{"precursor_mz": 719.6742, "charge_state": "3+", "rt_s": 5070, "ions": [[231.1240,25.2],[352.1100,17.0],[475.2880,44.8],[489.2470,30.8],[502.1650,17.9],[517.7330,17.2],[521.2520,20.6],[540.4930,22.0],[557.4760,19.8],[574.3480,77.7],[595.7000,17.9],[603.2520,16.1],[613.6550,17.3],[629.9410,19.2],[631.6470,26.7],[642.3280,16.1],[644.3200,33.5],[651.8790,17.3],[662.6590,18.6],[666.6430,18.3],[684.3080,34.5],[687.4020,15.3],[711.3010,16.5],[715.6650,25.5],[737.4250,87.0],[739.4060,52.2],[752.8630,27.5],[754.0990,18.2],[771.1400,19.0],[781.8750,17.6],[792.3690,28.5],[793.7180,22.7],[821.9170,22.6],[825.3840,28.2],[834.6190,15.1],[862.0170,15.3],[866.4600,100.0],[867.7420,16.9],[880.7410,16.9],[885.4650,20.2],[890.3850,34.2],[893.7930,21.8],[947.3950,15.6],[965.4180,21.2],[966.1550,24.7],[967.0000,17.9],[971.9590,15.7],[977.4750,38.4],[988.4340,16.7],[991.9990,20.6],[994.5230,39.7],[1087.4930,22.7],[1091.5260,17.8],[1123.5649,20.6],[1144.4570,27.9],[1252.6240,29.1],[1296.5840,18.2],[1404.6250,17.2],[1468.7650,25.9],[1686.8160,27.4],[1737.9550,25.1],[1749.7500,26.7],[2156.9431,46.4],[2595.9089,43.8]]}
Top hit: QAW[Oxidation]FIENEEQEYVQTVK
Match probability: 35%
Ions assigned: 475.2880 y4+ | 574.3480 y5+ | 737.4250 y6+ | 866.4600 y7+ | 994.5230 y8+ | 1123.5649 y9+ | 1252.6240 y10+ | 977.4750 y8-NH3+ | 489.2470 y8-NH3++ | 644.3200 b5-H2O+

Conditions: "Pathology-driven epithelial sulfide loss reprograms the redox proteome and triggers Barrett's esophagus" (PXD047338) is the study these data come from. Taxonomy: Homo sapiens. Conditions of this sample: material: esophageal biopsy. Digest: trypsin. Instrument | timsTOF Pro 2.